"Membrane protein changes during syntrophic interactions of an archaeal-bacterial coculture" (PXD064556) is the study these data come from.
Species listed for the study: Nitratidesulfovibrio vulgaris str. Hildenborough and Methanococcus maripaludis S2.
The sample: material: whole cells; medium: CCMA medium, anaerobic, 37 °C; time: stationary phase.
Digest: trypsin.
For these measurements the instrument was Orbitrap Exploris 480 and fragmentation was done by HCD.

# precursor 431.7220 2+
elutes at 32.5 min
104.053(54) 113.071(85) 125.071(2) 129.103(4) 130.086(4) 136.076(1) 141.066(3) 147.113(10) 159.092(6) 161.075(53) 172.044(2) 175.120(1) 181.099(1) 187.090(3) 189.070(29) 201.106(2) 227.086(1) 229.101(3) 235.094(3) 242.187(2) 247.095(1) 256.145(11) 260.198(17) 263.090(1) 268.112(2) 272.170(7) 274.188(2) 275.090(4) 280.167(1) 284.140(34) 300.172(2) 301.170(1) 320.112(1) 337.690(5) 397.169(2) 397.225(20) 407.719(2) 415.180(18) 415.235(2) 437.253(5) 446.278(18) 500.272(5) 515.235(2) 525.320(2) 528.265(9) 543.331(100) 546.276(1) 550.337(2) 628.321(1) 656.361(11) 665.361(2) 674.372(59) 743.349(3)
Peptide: GMMPWLK
P(correct): 99%
PTMs: none
Molecular formula: C40H63N9O8S2
Mass error: +6.2 ppm
Explained intensity: 76%
Cleavages seen: 5 of 6
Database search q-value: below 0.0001
From protein: Ketol-acid reductoisomerase (NADP(+)) (ilvC, Q72CA6)
Residues: 322-328
Neutral mass: 861.429 Da
Annotation:
  104.053 imm. M
  129.103 y1-H2O
  130.086 y1-NH3
  147.113 y1
  159.092 imm. W
  161.075 a2
  189.070 b2
  201.106 int. MP-CO
  229.101 int. MP
  235.094 int. MM-CO
  242.187 y2-H2O
  256.145 int. PW-CO
  260.198 y2
  263.090 int. MM
  272.170 y4++
  284.140 int. PW
  300.172 int. WL
  320.112 b3
  337.690 y5++
  397.225 int. PWL
  415.180 int. MPW
  446.278 y3
  525.320 y4-H2O
  528.265 int. MPWL
  543.331 y4
  674.372 y5
Probable second peptide in the scan: DRWGLDLYVR, charge 3, m/z 431.57; its peaks: y1 175.120, y2 274.188, y3 437.253, b4 515.235, y4 550.337, b5 628.321, y5 665.361, b6 743.349